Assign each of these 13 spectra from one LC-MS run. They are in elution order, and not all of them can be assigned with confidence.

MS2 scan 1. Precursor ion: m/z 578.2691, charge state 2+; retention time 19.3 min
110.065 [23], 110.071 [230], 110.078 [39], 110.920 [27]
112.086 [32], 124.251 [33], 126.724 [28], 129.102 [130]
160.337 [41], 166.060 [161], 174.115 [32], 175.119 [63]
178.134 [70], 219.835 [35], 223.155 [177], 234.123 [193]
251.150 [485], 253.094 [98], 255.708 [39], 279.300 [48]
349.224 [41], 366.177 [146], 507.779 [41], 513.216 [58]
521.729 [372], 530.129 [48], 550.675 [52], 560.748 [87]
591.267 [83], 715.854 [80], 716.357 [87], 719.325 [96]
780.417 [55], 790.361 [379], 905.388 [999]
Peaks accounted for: 175.119 y1 +R, 591.267 y4 +QQC(+57.02), 719.325 y5 +Q, 790.361 y6 +A, 905.388 y7 +D, 521.729 y8^2 +H, 251.150 b2 +LH, 366.177 b3 +D, 513.216 y8-17^2, 223.155 a2, 253.094 int HD, 110.071 Imm-H, 112.086 Imm-R-17
Best match: LHDAQQQC(+57.02)R
Estimated probability: 99%
Chemical formula: C45H74N18O16S | Matched intensity: 70% | Protein's organism: Homo sapiens | Specificity: one end was not made by the enzyme

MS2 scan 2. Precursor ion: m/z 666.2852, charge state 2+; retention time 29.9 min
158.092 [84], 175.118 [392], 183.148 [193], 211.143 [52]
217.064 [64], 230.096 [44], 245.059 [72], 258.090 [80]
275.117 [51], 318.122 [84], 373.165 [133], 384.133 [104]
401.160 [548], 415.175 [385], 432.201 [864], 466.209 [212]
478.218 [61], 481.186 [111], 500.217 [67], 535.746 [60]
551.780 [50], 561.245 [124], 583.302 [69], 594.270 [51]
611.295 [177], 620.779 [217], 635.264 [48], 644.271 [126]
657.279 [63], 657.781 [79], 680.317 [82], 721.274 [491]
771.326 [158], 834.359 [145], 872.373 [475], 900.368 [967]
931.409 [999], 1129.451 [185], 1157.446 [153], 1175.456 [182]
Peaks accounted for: 175.118 y1 +R, 432.201 y3 +PC(+57.02), 561.245 y4 +E, 721.274 y5 +C(+57.02), 834.359 y6 +I, 931.409 y7 +P, 466.209 y7^2, 245.059 b2 +C(+39.99)T, 401.160 b3 +R, 611.295 b5 +PI, 771.326 b6 +C(+57.02), 900.368 b7 +E, 1157.446 b9 +PC(+57.02), 158.092 y1-17, 318.122 y2-17, 415.175 y3-17, 535.746 y8-17^2, 384.133 b3-17, 481.186 b4-17, 594.270 b5-17, 217.064 a2, 373.165 a3, 583.302 a5, 872.373 a7, 1129.451 a9, 657.279 precursor-18^2, 183.148 int PI-28, 211.143 int PI, 230.096 int PC(+57.02)-28, 258.090 int PC(+57.02), 500.217 int PIC(+57.02)E, 657.781 precursor-18^2 isotope
Best match: C(+39.99)TRPIC(+57.02)EPC(+57.02)R
Estimated probability: 75%

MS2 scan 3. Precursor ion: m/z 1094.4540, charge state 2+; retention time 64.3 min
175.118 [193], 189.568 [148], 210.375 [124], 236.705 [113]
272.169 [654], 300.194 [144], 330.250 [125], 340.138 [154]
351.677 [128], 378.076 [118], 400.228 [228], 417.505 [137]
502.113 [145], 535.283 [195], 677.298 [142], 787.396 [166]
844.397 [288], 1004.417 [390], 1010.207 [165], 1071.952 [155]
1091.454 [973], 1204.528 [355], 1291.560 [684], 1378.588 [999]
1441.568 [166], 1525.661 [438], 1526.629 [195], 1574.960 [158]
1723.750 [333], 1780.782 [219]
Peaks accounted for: 175.118 y1 +R, 272.169 y2 +P, 400.228 y3 +Q, 787.396 y7, 844.397 y8 +G, 1004.417 y9 +C(+57.02), 1091.454 y10 +S, 1204.528 y11 +L, 1291.560 y12 +S, 1378.588 y13 +S, 1525.661 y14 +F, 1723.750 y16 +PT, 1780.782 y17 +G
Best match: SC(+57.02)C(+57.02)GPTFSSLSC(+57.02)GGGC(+57.02)LQPR
Estimated probability: 90%
Chemical formula: C86H138N28O31S4 | Matched intensity: 70% | Specificity: one end was not made by the enzyme

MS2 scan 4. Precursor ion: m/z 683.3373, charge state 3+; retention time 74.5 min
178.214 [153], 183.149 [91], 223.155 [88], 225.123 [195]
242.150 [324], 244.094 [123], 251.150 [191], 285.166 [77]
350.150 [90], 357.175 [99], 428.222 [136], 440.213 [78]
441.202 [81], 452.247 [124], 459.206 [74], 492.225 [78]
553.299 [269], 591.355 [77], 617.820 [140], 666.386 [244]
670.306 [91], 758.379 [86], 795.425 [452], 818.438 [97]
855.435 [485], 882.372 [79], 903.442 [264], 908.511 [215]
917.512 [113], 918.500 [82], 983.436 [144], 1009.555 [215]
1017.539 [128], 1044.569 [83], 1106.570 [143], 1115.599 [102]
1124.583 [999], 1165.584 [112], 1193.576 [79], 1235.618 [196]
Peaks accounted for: 758.379 y7, 855.435 y8 +P, 428.222 y8^2, 285.166 b2 +RQ, 670.306 b6, 882.372 b8 +PD, 983.436 b9 +T, 492.225 b9^2, 1193.576 b11 +PI, 1165.584 a11
Best match: RQPC(+57.02)AGPDTPIPPASHFSL
Estimated probability: 90%
Chemical formula: C90H138N26O27S | Matched intensity: 20% | Protein's organism: Homo sapiens | Specificity: one end was not made by the enzyme

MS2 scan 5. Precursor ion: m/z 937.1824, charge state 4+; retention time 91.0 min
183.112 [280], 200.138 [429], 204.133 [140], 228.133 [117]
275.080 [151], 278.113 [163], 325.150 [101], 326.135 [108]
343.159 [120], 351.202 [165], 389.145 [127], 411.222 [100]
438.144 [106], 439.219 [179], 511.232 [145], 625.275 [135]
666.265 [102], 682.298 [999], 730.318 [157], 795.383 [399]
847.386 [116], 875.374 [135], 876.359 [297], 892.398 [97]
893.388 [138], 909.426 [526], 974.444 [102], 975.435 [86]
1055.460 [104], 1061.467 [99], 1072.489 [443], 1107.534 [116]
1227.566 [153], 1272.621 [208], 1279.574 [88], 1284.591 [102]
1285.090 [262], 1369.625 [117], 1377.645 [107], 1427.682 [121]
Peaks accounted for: 204.133 y2 +GK, 351.202 y3 +F, 511.232 y4 +C(+57.02), 625.275 y5 +N, 682.298 y6 +G, 795.383 y7 +I, 909.426 y8 +N, 1072.489 y9 +Y, 1227.566 y23^2, 1284.591 y24^2 +N, 1377.645 y26^2 +SV, 228.133 b2 +QV, 343.159 b3 +D, 730.318 b6 +LC(+57.02)N, 893.388 b7 +Y, 892.398 y8-17, 1055.460 y9-17, 325.150 b3-18, 326.135 b3-17, 439.219 b4-17, 875.374 b7-18, 876.359 b7-17, 974.444 b8-18, 975.435 b8-17, 1061.467 b9-18, 1279.574 b24-17^2, 200.138 a2, 275.080 int C(+57.02)N, 278.113 int NY, 438.144 int C(+57.02)NY, 1285.090 y24^2 isotope
Best match: QVDLC(+57.02)NYVSVNGATAHPHIEND(-18.01)GTVYNIGNC(+57.02)FGK
Estimated probability: 15%
Could also be: QVDLC(+57.02)NYVSVNGAT(-18.01)AHPHIENDGTVYNIGNC(+57.02)FGK 10%; QVDLC(+57.02)NYVSVNGATAHPHIENDGT(-18.01)VYNIGNC(+57.02)FGK 5%
Too few site-determining ions to place the modification firmly.

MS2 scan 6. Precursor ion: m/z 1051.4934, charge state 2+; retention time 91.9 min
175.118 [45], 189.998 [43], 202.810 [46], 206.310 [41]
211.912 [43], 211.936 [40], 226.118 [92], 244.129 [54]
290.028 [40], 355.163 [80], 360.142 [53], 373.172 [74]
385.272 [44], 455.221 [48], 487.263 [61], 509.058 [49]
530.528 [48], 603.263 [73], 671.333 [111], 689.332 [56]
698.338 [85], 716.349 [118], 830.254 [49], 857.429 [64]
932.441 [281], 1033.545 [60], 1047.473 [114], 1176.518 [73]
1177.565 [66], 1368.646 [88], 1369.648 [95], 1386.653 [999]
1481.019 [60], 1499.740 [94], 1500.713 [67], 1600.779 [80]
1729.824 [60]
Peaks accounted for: 175.118 y1 +R, 487.263 y5, 689.332 y6 +W(+15.99), 932.441 y8 +GW, 1047.473 y9 +D, 1176.518 y10 +E, 1386.653 y12 +PL, 1499.740 y13 +L, 1600.779 y14 +T, 1729.824 y15 +E, 244.129 b2 +DK, 373.172 b3 +E, 603.263 b5 +ET, 716.349 b6 +L, 671.333 y6-18, 1368.646 y12-18, 226.118 b2-18, 355.163 b3-18, 698.338 b6-18, 360.142 int EET, 1369.648 y12-18 isotope
Best match: DKEETLPLEDGWW(+15.99)GPGTR
Estimated probability: 60%
Could also be: DKEETLPLEDGW(+15.99)WGPGTR 5%; DKEETLPLEDGWWGP(+15.99)GTR 5%
Too few site-determining ions to place the modification firmly.

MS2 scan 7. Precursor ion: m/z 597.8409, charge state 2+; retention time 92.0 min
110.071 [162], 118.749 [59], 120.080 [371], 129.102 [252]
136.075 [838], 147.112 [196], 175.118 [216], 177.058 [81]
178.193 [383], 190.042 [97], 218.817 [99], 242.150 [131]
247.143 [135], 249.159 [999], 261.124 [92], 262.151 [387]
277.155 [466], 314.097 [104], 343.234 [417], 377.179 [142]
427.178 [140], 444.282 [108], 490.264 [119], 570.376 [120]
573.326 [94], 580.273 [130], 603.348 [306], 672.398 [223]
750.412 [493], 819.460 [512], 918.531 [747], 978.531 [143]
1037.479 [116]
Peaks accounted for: 147.112 y1 +K, 343.234 y3 +PV, 444.282 y4 +T, 573.326 y5 +E, 672.398 y6 +V, 819.460 y7 +F, 918.531 y8 +V, 277.155 b2 +YI, 129.102 y1-18, 249.159 a2, 247.143 int VF, 120.080 Imm-F, 136.075 Imm-Y
Best match: YIVFVETPVK
Estimated probability: 99%
Chemical formula: C59H91N11O15 | Matched intensity: 60% | Protein's organism: Homo sapiens | Specificity: one end was not made by the enzyme

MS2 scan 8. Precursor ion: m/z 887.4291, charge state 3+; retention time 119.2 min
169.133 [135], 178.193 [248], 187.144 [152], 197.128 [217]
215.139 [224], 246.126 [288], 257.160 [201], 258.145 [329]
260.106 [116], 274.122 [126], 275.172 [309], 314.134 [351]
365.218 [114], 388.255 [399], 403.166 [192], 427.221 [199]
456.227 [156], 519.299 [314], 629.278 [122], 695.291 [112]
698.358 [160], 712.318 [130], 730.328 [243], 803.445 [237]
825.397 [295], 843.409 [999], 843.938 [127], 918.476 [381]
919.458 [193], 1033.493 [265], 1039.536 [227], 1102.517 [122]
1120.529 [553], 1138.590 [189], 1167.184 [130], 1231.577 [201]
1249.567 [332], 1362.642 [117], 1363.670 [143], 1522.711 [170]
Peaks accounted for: 275.172 y2 +QK, 388.255 y3 +I, 519.299 y4 +M, 803.445 y7 +GNI, 918.476 y8 +N(+0.98), 1033.493 y9 +D, 1120.529 y10 +S, 1249.567 y11 +E, 1362.642 y12 +L, 1522.711 y13 +C(+57.02), 215.139 b2 +LT, 730.328 b7, 843.409 b8 +I, 1039.536 b10 +PV, 1138.590 b11 +V, 257.160 y2-18, 258.145 y2-17, 1102.517 y10-18, 1231.577 y11-18, 197.128 b2-18, 712.318 b7-18, 825.397 b8-18, 187.144 a2, 246.126 int C(+57.02)L-28, 260.106 int VC(+57.02), 274.122 int C(+57.02)L, 314.134 int DPT, 403.166 int C(+57.02)LE, 427.221 int PTDI, 456.227 int PVVC(+57.02), 698.358 int PVVC(+57.02)LE
Best match: LTSDPTDIPVVC(+57.02)LESDN(+0.98)GNIMIQK
Estimated probability: 98%
Chemical formula: C112H186N28O42S2 | Matched intensity: 86% | Protein's organism: Homo sapiens

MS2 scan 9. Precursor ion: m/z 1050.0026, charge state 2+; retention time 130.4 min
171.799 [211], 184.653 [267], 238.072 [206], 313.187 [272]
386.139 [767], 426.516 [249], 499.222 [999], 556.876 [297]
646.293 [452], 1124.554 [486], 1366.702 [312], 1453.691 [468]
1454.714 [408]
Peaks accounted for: 1124.554 y9, 1366.702 y11 +EL, 1453.691 y12 +S, 386.139 b3 +C(+39.99)LE, 499.222 b4 +L, 646.293 b5 +F
Best match: C(+39.99)LELFSELAEDKENYKK
Estimated probability: 40%

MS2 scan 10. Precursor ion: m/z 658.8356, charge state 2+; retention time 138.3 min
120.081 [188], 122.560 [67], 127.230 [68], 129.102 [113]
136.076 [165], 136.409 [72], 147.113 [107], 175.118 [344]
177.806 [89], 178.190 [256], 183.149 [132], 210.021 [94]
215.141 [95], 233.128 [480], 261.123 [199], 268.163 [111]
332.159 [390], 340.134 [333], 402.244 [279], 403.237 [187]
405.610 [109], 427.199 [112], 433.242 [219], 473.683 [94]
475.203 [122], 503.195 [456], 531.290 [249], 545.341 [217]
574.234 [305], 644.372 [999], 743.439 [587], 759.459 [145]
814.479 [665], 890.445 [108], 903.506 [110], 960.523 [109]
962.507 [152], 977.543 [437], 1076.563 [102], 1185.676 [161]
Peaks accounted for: 175.118 y1 +R, 402.244 y4 +GAV, 531.290 y5 +E, 644.372 y6 +I, 743.439 y7 +V, 814.479 y8 +A, 977.543 y9 +Y, 340.134 b3 +C(+39.99)VP, 503.195 b4 +Y, 574.234 b5 +A, 960.523 y9-17, 475.203 a4, 233.128 int PY-28, 261.123 int PY, 332.159 int PYA, 136.076 Imm-Y
Best match: C(+39.99)VPYAVIEGAVR
Estimated probability: 70%

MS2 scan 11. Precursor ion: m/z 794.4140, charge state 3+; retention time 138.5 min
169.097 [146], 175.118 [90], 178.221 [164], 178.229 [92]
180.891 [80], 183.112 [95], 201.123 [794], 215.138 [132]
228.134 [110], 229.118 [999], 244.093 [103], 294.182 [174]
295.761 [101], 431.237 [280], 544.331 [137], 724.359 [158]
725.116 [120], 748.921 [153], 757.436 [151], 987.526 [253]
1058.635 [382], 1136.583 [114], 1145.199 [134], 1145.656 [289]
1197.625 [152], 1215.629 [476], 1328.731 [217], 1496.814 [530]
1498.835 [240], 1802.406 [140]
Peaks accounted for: 294.182 y2 +FK, 431.237 y3 +H, 544.331 y4 +L, 757.436 y6 +NV, 987.526 y8 +TE, 1215.629 y10 +S(+27.99)I, 1328.731 y11 +I, 1496.814 y13 +PA, 748.921 y13^2, 229.118 b2 +VE, 1197.625 y10-18, 201.123 a2, 169.097 int PA, 215.138 int IT, 228.134 int VQ, 244.093 int EN
Best match: VELSDVQNPAIS(+27.99)ITENVLHFK
Estimated probability: 40%

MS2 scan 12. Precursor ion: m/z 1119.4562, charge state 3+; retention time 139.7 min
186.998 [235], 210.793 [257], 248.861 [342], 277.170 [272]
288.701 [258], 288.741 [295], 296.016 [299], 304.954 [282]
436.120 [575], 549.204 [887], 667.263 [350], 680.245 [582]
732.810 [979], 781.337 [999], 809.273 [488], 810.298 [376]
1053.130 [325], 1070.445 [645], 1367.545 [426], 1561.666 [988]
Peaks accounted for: 1070.445 y9, 1367.545 y12 +PEA, 732.810 y13^2 +P, 1561.666 y14 +P, 781.337 y14^2, 436.120 b3 +C(+39.99)EY, 549.204 b4 +L, 680.245 b5 +M, 809.273 b6 +E
Best match: C(+39.99)EYLMELM(+15.99)TPAAC(+57.02)PEPPPEAPTEDDHDEL
Estimated probability: 35%

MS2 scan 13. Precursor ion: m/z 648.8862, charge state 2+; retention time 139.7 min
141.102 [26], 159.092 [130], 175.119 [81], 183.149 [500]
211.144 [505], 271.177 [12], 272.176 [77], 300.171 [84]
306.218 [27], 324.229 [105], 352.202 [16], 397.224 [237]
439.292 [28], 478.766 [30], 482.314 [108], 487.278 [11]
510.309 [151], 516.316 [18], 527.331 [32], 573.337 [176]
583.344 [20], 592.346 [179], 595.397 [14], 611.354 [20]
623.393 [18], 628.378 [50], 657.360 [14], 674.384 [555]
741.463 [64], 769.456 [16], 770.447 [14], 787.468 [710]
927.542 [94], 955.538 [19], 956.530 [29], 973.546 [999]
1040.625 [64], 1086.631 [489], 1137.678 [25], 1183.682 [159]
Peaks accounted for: 175.119 y1 +R, 516.316 y4 +S(+27.99)LL, 573.337 y5 +G, 674.384 y6 +T, 787.468 y7 +L, 973.546 y8 +W, 487.278 y8^2, 1086.631 y9 +L, 1183.682 y10 +P, 592.346 y10^2, 211.144 b2 +IP, 324.229 b3 +L, 510.309 b4 +W, 623.393 b5 +L, 271.177 y2-17, 657.360 y6-17, 769.456 y7-18, 770.447 y7-17, 955.538 y8-18, 956.530 y8-17, 478.766 y8-17^2, 583.344 y10-18^2, 306.218 b3-18, 183.149 a2, 482.314 a4, 595.397 a5, 272.176 int LW-28, 300.171 int LW, 397.224 int PLW, 611.354 int PLWLT, 159.092 Imm-W
Best match: IPLWLTGS(+27.99)LLR
Estimated probability: 85%
Chemical formula: C62H101N15O15 | Matched intensity: 93% | Protein's organism: Homo sapiens

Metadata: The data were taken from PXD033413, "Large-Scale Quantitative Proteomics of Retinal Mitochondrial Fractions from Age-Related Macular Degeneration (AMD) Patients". Species sampled: Homo sapiens. The sample: material: retinal pigment epithelium, organelle-enriched fraction; clinical group: no AMD (Minnesota Grading System stage 1). The protein sample was treated with trypsin for digestion. Instrument used: Orbitrap Fusion Lumos.